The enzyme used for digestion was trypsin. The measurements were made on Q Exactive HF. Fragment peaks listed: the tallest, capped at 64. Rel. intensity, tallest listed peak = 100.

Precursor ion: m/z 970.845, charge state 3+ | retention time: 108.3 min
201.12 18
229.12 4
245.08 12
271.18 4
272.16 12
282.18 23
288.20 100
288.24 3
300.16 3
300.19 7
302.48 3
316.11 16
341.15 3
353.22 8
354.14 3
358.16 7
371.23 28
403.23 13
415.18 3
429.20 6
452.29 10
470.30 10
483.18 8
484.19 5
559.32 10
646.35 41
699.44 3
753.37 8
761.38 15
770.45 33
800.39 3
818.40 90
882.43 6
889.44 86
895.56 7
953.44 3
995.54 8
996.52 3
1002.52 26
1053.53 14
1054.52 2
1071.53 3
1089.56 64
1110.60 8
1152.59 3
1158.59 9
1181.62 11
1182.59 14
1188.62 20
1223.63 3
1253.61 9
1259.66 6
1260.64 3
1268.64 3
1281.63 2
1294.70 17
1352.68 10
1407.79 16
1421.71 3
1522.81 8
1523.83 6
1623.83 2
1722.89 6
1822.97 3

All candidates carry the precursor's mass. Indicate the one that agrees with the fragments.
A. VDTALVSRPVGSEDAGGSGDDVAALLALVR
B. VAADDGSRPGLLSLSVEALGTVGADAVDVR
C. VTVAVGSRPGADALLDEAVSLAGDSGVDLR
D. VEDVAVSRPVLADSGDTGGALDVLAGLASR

C (VTVAVGSRPGADALLDEAVSLAGDSGVDLR). Matched fragment ions of the b and y series: 0 for A, 3 for B, 22 for C and 1 for D.

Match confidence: 0.99
Annotated peaks: 288.20 -> y2 | 818.40 -> y8 | 889.44 -> y9 | 1089.56 -> y11 | 646.35 -> y6 | 770.45 -> b8 | 371.23 -> b4 | 1002.52 -> y10 | 282.18 -> b3-H2O | 1188.62 -> y12 | 201.12 -> b2 | 1294.70 -> b14 | 1407.79 -> b15 | 316.11 -> int DEA | 761.38 -> y7 | 403.23 -> y3 | 245.08 -> int DE | 272.16 -> int TVA | 1181.62 -> b13 | 470.30 -> b5 | 452.29 -> b5-H2O | 559.32 -> y5 | 353.22 -> b4-H2O | 1522.81 -> b16 | 1110.60 -> b12 | 300.19 -> b3 | 358.16 -> int LDE | 429.20 -> int LDEA | 1259.66 -> y13 | 1722.89 -> b18 | 229.12 -> int LD | 271.18 -> y2-NH3 | 415.18 -> int DEAV | 341.15 -> int PGAD | 1071.53 -> y11-H2O | 800.39 -> y8-H2O | 300.16 -> int DAL